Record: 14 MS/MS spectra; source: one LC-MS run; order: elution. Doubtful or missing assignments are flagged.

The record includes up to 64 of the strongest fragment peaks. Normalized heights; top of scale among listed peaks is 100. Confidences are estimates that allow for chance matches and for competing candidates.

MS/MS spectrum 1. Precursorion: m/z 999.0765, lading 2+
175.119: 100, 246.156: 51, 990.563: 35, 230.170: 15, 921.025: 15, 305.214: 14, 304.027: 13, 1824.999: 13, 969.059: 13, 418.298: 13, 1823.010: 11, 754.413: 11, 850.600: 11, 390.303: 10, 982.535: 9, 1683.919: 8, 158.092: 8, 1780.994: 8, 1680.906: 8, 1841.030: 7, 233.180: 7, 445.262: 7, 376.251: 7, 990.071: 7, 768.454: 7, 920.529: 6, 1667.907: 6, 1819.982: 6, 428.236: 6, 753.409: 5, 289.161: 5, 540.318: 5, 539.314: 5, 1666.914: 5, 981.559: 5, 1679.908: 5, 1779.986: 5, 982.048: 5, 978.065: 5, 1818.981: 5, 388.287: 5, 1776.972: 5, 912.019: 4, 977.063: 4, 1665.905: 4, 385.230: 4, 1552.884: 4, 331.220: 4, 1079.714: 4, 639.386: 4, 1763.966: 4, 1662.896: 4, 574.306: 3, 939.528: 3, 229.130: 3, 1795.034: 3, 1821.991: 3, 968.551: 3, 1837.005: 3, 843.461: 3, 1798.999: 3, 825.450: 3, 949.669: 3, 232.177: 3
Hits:
1) [TMTpro]-IK[TMTpro]VENTEENRR selected as M+1, 0.90
2) [TMTpro]-IK[TMTpro]VEN[Deamidated]TEENRR, 0.05
Chemical formula: C72[13C]14H148N22[15N]4O27
Share of listed intensity explained: 31%
Cleavages seen: 7 of 10
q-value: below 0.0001
Observed mass: 1996.138 Da (M+1 peak)
Fragment ions, assuming the first:
158.092,y1-NH3+
175.119,y1+
305.214,cleaved tag
331.220,y2+
390.303,a1+
418.298,b1+
428.236,y3-NH3+
445.262,y3+
574.306,y4+
850.600,b2+
949.669,b3+

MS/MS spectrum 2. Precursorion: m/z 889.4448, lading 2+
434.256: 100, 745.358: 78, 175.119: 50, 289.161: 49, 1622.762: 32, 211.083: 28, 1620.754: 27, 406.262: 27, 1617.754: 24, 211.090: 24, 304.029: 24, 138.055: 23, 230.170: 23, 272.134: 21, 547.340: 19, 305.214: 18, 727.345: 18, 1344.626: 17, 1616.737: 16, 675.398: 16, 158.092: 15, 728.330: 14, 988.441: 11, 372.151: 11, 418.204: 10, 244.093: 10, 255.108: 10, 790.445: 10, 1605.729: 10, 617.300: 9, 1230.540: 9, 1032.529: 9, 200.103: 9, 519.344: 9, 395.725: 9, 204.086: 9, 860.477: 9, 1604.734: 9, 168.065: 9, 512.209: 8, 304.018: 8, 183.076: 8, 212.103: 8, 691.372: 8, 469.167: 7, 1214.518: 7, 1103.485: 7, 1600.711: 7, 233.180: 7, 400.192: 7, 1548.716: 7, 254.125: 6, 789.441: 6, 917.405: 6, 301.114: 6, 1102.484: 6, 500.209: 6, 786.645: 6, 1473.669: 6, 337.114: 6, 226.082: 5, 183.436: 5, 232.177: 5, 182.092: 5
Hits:
1) [TMTpro]-EIQNAGDQAQENR selected as M+1, 0.99
Chemical formula: C65[13C]7H118N22[15N]2O28
Share of listed intensity explained: 58%
Cleavages seen: 10 of 12
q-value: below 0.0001
Observed mass: 1776.875 Da (M+1 peak)
Fragment ions:
158.092,y1-NH3+
175.119,y1+
200.103,internal-QA
244.093,internal-DQ
272.134,y2-NH3+
289.161,y2+
301.114,internal-GDQ
305.214,cleaved tag
372.151,internal-QEN
400.192,y3-H2O+
406.262,a1+
418.204,y3+
434.256,b1+
519.344,a2+
547.340,b2+
617.300,y5+
675.398,b3+
727.345,y6-H2O+
728.330,y6-NH3+
745.358,y6+
789.441,b4+
790.445,b4+ isotope
860.477,b5+
917.405,y8+
988.441,y9+
1032.529,b7+
1102.484,y10+
1103.485,y10+ isotope
1230.540,y11+

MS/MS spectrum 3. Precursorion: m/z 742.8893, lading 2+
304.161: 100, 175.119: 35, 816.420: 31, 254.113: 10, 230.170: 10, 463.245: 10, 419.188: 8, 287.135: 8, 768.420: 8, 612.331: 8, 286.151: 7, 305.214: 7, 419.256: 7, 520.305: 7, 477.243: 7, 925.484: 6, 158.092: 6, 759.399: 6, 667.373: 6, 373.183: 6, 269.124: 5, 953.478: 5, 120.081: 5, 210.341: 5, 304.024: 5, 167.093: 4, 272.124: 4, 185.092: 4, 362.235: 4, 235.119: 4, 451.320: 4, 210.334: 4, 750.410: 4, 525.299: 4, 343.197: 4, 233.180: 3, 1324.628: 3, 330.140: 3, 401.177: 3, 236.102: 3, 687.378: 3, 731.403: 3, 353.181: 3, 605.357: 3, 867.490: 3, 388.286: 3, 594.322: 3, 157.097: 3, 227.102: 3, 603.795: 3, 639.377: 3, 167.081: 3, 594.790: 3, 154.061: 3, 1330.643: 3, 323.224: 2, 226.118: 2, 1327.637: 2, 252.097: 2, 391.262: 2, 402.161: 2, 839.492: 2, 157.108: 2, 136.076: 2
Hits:
1) [TMTpro]-NTFTVAQN[Deamidated]ER, 0.99
Chemical formula: C57[13C]7H102N16[15N]2O22
Precursor mass error: +3.3 ppm
Share of listed intensity explained: 52%
Cleavages seen: 8 of 9
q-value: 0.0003
Observed mass: 1483.764 Da
Fragment ions:
120.081,immonium F
157.108,y1-H2O+
158.092,y1-NH3+
175.119,y1+
286.151,y2-H2O+
287.135,y2-NH3+
304.161,y2+
305.214,cleaved tag
391.262,a1+
401.177,y3-H2O+
402.161,y3-NH3+
419.188,y3+
419.256,b1+
520.305,b2+
639.377,a3+
667.373,b3+
750.410,b4-H2O+
768.420,b4+
839.492,a5+
867.490,b5+

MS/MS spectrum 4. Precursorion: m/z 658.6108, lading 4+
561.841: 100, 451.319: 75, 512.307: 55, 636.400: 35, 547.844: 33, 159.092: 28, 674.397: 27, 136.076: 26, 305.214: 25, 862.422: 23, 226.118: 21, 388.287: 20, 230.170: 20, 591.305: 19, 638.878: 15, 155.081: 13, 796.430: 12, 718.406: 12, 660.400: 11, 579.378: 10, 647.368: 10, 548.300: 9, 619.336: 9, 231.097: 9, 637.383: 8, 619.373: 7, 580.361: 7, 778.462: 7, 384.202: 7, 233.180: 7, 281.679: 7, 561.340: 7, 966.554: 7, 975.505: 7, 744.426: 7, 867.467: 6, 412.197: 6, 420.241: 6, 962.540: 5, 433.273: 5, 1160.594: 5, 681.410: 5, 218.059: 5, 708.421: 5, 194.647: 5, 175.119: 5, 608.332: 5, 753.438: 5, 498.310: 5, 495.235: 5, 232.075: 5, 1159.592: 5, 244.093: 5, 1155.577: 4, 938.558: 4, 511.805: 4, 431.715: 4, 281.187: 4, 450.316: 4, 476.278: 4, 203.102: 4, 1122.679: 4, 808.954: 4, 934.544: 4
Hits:
1) [TMTpro]-GNDK[TMTpro]VPGAWTEAC[Carbamidomethyl]GQK[TMTpro] selected as M+1, 0.99
Chemical formula: C96[13C]21H187N25[15N]6O34S
Share of listed intensity explained: 60%
Cleavages seen: 11 of 15
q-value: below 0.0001
Observed mass: 2630.414 Da (M+1 peak)
Fragment ions:
155.081,internal-PG
159.092,immonium W
203.102,internal-TE-CO
218.059,internal-C[Carbamidomethyl]G
226.118,internal-PGA
231.097,internal-TE
232.075,internal-AC[Carbamidomethyl]
281.679,y2-NH3++
305.214,cleaved tag
412.197,internal-PGAW
451.319,y1+
476.278,b2+
512.307,b4++
561.841,b5++
579.378,y2+
591.305,b3+
619.373,y3-NH3+
636.400,y3+
638.878,b7++
674.397,b8++
796.430,y4+
808.954,b10-H2O++
867.467,y5+
1122.679,b5+

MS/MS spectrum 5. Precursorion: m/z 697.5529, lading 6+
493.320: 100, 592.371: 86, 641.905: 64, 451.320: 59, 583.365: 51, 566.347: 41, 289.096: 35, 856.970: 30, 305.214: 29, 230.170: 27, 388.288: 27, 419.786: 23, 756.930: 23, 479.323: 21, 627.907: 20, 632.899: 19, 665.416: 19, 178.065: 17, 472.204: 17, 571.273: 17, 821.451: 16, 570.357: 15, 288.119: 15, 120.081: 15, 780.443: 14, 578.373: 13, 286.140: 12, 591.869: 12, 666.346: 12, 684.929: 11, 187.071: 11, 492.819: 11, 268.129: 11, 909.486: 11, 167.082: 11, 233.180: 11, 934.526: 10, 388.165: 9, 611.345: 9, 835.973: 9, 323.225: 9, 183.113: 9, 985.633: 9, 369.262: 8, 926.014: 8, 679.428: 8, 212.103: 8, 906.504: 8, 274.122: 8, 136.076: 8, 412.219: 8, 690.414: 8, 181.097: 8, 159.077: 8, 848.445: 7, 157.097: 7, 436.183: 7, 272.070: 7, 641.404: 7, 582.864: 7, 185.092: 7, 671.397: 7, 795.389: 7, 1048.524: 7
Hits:
1) [TMTpro]-K[TMTpro]TFPTVNPSTGEVIC[Carbamidomethyl]QVAEGNK[TMTpro]EDVDK[TMTpro] selected as M+1, 0.98
Chemical formula: C158[13C]28H304N38[15N]8O58S
Share of listed intensity explained: 73%
Cleavages seen: 16 of 26
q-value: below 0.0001
Observed mass: 4179.274 Da (M+1 peak)
Fragment ions:
120.081,immonium F
157.097,internal-PS-CO
159.077,internal-TG
167.082,internal-PS-H2O
185.092,internal-PS
187.071,internal-GE
212.103,internal-NP
268.129,internal-PST-H2O
274.122,internal-IC[Carbamidomethyl]
286.140,internal-PST
288.119,internal-TGE
289.096,internal-C[Carbamidomethyl]Q
305.214,cleaved tag
369.262,b1++
388.165,internal-C[Carbamidomethyl]QV
412.219,internal-PTVN
419.786,b2++
451.320,y1+
472.204,internal-PSTGE
493.320,b3++
566.347,y2+
571.273,internal-PSTGEV
583.365,b5-H2O++
592.371,b5++
632.899,b6-H2O++
641.905,b6++
665.416,y3+
671.397,y6++
690.414,b7-NH3++
756.930,y8++
780.443,y4+
821.451,y9++
856.970,y10++
906.504,y11++
909.486,y5+
926.014,b12-NH3++
934.526,b12++
985.633,b3+

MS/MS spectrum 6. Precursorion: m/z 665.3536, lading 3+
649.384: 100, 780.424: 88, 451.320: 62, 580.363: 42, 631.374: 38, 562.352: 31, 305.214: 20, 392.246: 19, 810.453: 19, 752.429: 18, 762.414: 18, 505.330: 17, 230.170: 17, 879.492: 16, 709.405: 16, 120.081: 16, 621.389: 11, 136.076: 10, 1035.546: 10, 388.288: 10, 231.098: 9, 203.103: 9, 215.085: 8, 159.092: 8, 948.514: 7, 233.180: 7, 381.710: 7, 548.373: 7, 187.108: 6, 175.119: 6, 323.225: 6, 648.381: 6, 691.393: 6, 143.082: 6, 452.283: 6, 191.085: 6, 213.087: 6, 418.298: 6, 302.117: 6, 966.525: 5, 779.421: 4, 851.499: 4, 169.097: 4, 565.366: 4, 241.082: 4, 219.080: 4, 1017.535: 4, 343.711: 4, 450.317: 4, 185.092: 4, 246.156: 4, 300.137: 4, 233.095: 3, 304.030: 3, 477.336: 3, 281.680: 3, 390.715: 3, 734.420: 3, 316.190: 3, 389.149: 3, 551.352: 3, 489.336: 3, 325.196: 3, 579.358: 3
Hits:
1) [TMTpro]-SLGSMVSSMTEEK[TMTpro], 0.99
Chemical formula: C71[13C]14H146N16[15N]4O29S2
Precursor mass error: +1.6 ppm
Share of listed intensity explained: 77%
Cleavages seen: 11 of 12
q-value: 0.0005
Observed mass: 1993.039 Da
Fragment ions:
169.097,internal-VS-H2O
187.108,internal-VS
191.085,internal-SM-CO
203.103,internal-TE-CO
213.087,internal-TE-H2O
215.085,internal-MT-H2O
219.080,internal-SM
231.098,internal-TE
233.095,internal-MT
281.680,y2-H2O++
305.214,cleaved tag
392.246,b1+
451.320,y1+
477.336,a2+
505.330,b2+
562.352,b3+
580.363,y2+
621.389,a4+
631.374,b4-H2O+
649.384,b4+
691.393,y3-H2O+
709.405,y3+
752.429,a5+
762.414,b5-H2O+
780.424,b5+
810.453,y4+
851.499,a6+
879.492,b6+
948.514,b7-H2O+
966.525,b7+
1035.546,b8-H2O+

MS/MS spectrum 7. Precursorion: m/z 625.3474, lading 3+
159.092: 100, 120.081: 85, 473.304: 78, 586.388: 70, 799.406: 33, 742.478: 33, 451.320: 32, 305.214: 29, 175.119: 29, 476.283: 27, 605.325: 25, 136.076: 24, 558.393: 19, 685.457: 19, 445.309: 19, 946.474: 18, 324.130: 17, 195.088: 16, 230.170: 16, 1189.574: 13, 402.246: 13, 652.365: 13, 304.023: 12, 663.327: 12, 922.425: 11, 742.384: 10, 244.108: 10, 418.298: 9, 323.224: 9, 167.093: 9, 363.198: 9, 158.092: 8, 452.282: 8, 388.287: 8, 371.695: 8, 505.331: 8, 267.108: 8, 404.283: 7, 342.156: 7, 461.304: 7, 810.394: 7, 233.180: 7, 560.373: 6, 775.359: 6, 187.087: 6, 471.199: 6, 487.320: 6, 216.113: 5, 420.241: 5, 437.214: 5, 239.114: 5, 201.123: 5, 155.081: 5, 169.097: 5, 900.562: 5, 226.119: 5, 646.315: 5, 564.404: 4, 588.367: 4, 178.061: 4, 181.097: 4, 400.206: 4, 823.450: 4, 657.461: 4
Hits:
1) [TMTpro]-PALVGWFGHELSTR, 0.99
Chemical formula: C81[13C]7H133N21[15N]2O22
Precursor mass error: +1.7 ppm
Share of listed intensity explained: 73%
Cleavages seen: 11 of 13
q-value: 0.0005
Observed mass: 1873.020 Da
Fragment ions:
120.081,immonium F
158.092,y1-NH3+
159.092,immonium W
167.093,internal-GH-CO
175.119,y1+
195.088,internal-GH
201.123,internal-LS
216.113,internal-GW-CO
239.114,internal-HE-CO
244.108,internal-GW
267.108,internal-HE
305.214,cleaved tag
324.130,internal-GHE
342.156,internal-FGH
363.198,y3+
371.695,y6++
400.206,y7++
437.214,internal-GHEL
445.309,a2+
471.199,internal-FGHE
473.304,b2+
476.283,y4+
558.393,a3+
586.388,b3+
605.325,y5+
657.461,a4+
685.457,b4+
742.384,y6+
742.478,b5+
799.406,y7+
946.474,y8+
1189.574,y10+

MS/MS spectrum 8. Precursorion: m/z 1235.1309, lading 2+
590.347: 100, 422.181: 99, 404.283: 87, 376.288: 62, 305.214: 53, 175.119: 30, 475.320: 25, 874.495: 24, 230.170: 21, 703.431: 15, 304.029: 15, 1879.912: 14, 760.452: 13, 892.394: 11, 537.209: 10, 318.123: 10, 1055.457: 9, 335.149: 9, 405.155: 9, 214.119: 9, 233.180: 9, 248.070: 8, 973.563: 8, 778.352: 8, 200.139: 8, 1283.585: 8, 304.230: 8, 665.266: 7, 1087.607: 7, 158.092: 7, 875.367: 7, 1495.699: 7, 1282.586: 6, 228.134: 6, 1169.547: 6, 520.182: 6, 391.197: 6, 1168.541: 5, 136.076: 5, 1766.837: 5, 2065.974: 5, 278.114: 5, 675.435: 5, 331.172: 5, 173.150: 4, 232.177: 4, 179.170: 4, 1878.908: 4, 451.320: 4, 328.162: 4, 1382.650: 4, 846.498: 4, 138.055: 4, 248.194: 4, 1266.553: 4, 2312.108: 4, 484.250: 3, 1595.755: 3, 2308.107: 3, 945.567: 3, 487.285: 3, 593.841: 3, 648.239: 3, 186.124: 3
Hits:
1) [TMTpro]-VADLGNVNVNLYNLQDSC[Carbamidomethyl]R selected as M+1, 0.90
2) [TMTpro]-VADLGNVNVN[Deamidated]LYNLQDSC[Carbamidomethyl]R, 0.05
Chemical formula: C98[13C]7H171N29[15N]2O35S
Share of listed intensity explained: 86%
Cleavages seen: 18 of 18
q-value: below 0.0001
Observed mass: 2468.247 Da (M+1 peak)
Fragment ions, assuming the first:
136.076,immonium Y
158.092,y1-NH3+
175.119,y1+
186.124,internal-NV-CO
200.139,internal-NL-CO
214.119,internal-NV
228.134,internal-NL
248.070,internal-SC[Carbamidomethyl]
278.114,internal-YN
305.214,cleaved tag
318.123,y2-NH3+
328.162,internal-NVN
335.149,y2+
376.288,a1+
391.197,internal-NLY
404.283,b1+
405.155,y3-NH3+
422.181,y3+
475.320,b2+
520.182,y4-NH3+
537.209,y4+
590.347,b3+
648.239,y5-NH3+
665.266,y5+
675.435,a4+
703.431,b4+
760.452,b5+
778.352,y6+
846.498,a6+
874.495,b6+
875.367,y7-NH3+
892.394,y7+
945.567,a7+
973.563,b7+
1055.457,y8+
1087.607,b8+
1168.541,y9+
1169.547,y9+ isotope
1282.586,y10+
1283.585,y10+ isotope
1495.699,y12+
1878.908,y16+
1879.912,y16+ isotope

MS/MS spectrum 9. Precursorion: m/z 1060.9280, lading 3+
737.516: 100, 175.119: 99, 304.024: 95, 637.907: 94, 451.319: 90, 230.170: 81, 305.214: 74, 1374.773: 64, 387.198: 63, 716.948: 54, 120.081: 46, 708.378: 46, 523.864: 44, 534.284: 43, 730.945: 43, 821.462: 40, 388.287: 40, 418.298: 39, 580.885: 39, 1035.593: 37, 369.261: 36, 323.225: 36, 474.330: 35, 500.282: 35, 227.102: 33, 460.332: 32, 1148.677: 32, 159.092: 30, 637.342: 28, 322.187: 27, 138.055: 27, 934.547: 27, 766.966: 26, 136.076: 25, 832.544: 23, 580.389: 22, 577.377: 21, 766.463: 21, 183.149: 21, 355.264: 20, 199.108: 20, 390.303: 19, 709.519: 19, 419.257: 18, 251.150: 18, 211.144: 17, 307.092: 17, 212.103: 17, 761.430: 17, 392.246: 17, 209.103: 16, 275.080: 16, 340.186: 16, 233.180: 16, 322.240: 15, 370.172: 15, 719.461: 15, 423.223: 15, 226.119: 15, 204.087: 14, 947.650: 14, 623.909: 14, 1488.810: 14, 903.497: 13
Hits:
1) [TMTpro]-K[TMTpro]PLVNNWAC[Carbamidomethyl]NPELTLIAHLPDR selected as M+1, 0.99
Chemical formula: C131[13C]14H233N35[15N]4O38S
Share of listed intensity explained: 59%
Cleavages seen: 18 of 21
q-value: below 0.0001
Observed mass: 3179.762 Da (M+1 peak)
Fragment ions:
159.092,immonium W
175.119,y1+
183.149,internal-PL-CO
199.108,internal-PE-CO
209.103,internal-AH
211.144,internal-PL
212.103,internal-NP
227.102,internal-PE
251.150,internal-HL
275.080,internal-C[Carbamidomethyl]N
305.214,cleaved tag
322.187,internal-IAH
340.186,internal-PEL
369.261,b1++
370.172,y3-NH3+
387.198,y3+
474.330,b3++
500.282,y4+
523.864,b4++
580.885,b5++
637.342,y5+
637.907,b6++
708.378,y6+
709.519,a1+
730.945,b7++
737.516,b1+
766.463,b8++
766.966,b8++ isotope
821.462,y7+
903.497,b10++
934.547,y8+
947.650,b3+
1035.593,y9+
1148.677,y10+
1374.773,y12+
1488.810,y13+

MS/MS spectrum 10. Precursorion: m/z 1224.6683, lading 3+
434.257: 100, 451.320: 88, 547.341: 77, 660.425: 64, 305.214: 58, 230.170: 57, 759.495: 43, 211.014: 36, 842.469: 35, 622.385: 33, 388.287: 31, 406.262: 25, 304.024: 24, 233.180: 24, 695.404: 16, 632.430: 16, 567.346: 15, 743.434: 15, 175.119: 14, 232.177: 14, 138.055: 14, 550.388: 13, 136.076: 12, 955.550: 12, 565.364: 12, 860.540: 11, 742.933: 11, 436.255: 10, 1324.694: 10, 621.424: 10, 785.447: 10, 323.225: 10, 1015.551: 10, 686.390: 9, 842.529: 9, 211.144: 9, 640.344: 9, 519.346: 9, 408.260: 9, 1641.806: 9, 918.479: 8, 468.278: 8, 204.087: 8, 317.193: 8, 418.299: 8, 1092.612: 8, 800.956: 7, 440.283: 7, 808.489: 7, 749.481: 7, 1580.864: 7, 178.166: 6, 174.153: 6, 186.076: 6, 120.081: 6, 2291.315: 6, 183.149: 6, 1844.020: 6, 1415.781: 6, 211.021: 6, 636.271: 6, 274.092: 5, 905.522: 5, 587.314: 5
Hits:
1) [TMTpro]-ELLVTYGEDTADRPLLPIYNHLGYGNK[TMTpro] selected as M+2, 0.95
Chemical formula: C155[13C]14H263N37[15N]4O49
Share of listed intensity explained: 56%
Cleavages seen: 13 of 26
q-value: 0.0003
Observed mass: 3670.983 Da (M+2 peak)
Fragment ions:
136.076,immonium Y
183.149,internal-PL-CO
211.144,internal-PL
305.214,cleaved tag
406.262,a1+
434.257,b1+
451.320,y1+
519.346,a2+
547.341,b2+
565.364,y2+
622.385,y3+
632.430,a3+
660.425,b3+
759.495,b4+
785.447,y4+
842.469,y5+
842.529,b5-H2O+
860.540,b5+
955.550,y6+
1092.612,y7+
1324.694,b9+

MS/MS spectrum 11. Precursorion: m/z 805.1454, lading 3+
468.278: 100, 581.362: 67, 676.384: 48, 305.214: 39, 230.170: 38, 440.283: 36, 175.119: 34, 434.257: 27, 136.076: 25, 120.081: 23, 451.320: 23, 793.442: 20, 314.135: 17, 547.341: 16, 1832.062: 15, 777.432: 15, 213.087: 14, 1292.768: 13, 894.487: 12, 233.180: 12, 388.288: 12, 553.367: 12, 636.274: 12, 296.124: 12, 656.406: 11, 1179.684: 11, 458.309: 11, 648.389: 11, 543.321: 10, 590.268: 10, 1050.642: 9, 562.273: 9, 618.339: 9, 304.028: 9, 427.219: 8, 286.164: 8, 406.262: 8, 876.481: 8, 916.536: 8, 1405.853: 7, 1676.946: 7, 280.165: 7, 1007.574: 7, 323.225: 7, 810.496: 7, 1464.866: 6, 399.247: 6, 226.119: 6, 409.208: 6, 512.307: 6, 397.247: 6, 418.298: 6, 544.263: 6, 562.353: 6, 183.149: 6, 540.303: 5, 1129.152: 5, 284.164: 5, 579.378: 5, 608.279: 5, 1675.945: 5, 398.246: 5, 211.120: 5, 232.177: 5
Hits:
1) [TMTpro]-YLPDTLLLEK[TMTpro]C[Carbamidomethyl]GLLR selected as M+1, 0.99
Chemical formula: C98[13C]14H188N22[15N]4O29S
Share of listed intensity explained: 55%
Cleavages seen: 11 of 14
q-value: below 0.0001
Observed mass: 2412.414 Da (M+1 peak)
Fragment ions:
136.076,immonium Y
175.119,y1+
213.087,internal-PD
296.124,internal-PDT-H2O
305.214,cleaved tag
314.135,internal-PDT
427.219,internal-LPDT
440.283,a1+
458.309,y4+
468.278,b1+
540.303,internal-PDTLL
553.367,a2+
562.353,internal-EK[TMTpro]
581.362,b2+
618.339,y5+
793.442,b4+
810.496,y11++
876.481,b5-H2O+
894.487,b5+
916.536,y13++
1007.574,b6+
1050.642,y6+
1179.684,y7+
1292.768,y8+
1405.853,y9+
1832.062,y13+

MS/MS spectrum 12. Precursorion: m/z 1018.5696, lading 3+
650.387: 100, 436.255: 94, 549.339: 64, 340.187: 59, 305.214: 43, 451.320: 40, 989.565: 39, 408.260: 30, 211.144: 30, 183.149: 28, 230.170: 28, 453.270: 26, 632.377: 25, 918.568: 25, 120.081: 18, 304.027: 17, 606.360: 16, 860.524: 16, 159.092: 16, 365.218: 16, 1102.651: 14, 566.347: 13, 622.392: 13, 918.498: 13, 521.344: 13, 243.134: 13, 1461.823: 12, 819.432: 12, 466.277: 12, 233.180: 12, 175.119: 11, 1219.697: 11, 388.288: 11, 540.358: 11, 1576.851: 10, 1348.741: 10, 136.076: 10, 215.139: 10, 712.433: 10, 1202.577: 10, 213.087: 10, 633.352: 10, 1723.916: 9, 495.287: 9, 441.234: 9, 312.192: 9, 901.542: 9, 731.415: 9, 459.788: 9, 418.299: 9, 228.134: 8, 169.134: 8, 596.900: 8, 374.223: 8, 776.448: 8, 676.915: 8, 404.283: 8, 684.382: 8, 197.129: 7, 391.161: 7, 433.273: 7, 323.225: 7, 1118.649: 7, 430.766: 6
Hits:
1) [TMTpro]-MLTPLELVQFDIETAEPVRDK[TMTpro] selected as M+1, 0.99
Chemical formula: C125[13C]14H228N28[15N]4O41S
Share of listed intensity explained: 73%
Cleavages seen: 15 of 20
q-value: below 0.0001
Observed mass: 3052.687 Da (M+1 peak)
Fragment ions:
120.081,immonium F
169.134,internal-PV-CO
183.149,internal-PL-CO
197.129,internal-PV
211.144,internal-PL
215.139,internal-LT
228.134,internal-VQ
243.134,internal-LE
305.214,cleaved tag
312.192,internal-LTP
340.187,internal-PLE
391.161,internal-QFD
408.260,a1+
436.255,b1+
441.234,internal-TPLE
451.320,y1+
453.270,internal-PLEL
459.788,y5++
521.344,a2+
549.339,b2+
566.347,y2+
622.392,a3+
632.377,b3-H2O+
650.387,b3+
731.415,y10++
860.524,b5+
901.542,y5-NH3+
918.568,y5+
989.565,b6+
1102.651,b7+
1118.649,y7+
1219.697,y8+
1348.741,y9+
1461.823,y10+
1576.851,y11+
1723.916,y12+

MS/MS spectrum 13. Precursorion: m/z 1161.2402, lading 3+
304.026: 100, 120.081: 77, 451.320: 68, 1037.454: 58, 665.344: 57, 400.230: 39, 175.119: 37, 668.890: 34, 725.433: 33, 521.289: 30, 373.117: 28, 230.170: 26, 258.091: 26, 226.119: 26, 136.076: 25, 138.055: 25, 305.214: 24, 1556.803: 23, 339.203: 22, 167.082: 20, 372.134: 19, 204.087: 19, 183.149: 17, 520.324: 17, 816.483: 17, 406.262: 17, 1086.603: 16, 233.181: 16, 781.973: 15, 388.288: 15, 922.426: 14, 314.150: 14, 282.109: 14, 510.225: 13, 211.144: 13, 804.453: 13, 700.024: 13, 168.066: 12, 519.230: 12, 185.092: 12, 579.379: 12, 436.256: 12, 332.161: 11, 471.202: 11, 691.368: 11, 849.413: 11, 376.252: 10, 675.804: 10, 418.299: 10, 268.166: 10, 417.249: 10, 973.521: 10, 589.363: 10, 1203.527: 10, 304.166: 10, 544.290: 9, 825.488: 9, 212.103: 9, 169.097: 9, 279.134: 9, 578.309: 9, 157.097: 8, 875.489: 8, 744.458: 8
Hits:
1) [TMTpro]-TN[Deamidated]GSPC[Carbamidomethyl]DPSFLLAC[Carbamidomethyl]VPC[Carbamidomethyl]NVISSVIFQHR selected as M+1, 0.55
Observed mass: 3480.699 Da (M+1 peak)
Fragment ions:
120.081,immonium F
175.119,y1+
305.214,cleaved tag
314.150,internal-PSF-H2O
332.161,internal-PSF
372.134,internal-PC[Carbamidomethyl]N
373.117,internal-PC[Carbamidomethyl]D
400.230,y6++
406.262,b1+
471.202,internal-VPC[Carbamidomethyl]N
521.289,b2+
578.309,b3+
665.344,b4+
922.426,b6+
973.521,y8+
1037.454,b7+
1086.603,y9+
1203.527,b9-H2O+
1556.803,y13+

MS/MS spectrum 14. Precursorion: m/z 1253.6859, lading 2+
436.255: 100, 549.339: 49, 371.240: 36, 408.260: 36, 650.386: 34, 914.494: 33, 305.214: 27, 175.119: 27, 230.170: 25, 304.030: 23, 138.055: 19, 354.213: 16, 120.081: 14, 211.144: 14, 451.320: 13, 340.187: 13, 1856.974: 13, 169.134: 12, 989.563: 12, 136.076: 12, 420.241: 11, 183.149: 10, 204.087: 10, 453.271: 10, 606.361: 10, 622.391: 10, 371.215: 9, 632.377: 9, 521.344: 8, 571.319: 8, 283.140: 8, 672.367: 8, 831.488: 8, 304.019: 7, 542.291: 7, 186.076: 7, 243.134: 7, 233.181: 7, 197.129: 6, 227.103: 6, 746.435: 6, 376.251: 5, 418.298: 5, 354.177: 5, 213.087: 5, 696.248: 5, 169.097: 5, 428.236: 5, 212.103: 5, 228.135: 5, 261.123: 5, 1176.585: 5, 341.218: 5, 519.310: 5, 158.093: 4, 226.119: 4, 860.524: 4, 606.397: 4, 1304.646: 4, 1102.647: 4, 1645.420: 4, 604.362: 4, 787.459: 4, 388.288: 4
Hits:
1) [TMTpro]-MLTPLELVQFDIETAEPVR selected as M+1, 0.99
Chemical formula: C107[13C]7H186N24[15N]2O34S
Share of listed intensity explained: 67%
Cleavages seen: 13 of 18
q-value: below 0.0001
Observed mass: 2505.357 Da (M+1 peak)
Fragment ions:
120.081,immonium F
158.093,y1-NH3+
169.134,internal-PV-CO
175.119,y1+
183.149,internal-PL-CO
197.129,internal-PV
211.144,internal-PL
227.103,internal-EP
228.135,internal-VQ
243.134,internal-LE
305.214,cleaved tag
340.187,internal-PLE
341.218,internal-LVQ
354.213,y3-NH3+
371.240,y3+
408.260,a1+
436.255,b1+
453.271,internal-PLEL
521.344,a2+
549.339,b2+
571.319,y5+
622.391,a3+
632.377,b3-H2O+
650.386,b3+
672.367,y6+
860.524,b5+
914.494,y8+
989.563,b6+
1102.647,b7+
1176.585,y10+
1304.646,y11+

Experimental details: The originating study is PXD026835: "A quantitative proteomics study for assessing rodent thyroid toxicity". The analysed material came from Rattus norvegicus. Sample conditions: strain: Wistar (RjHan:WI), male; material: liver; fraction: 2. Digestion enzyme: trypsin. Instrument and fragmentation method: Q Exactive HF, HCD.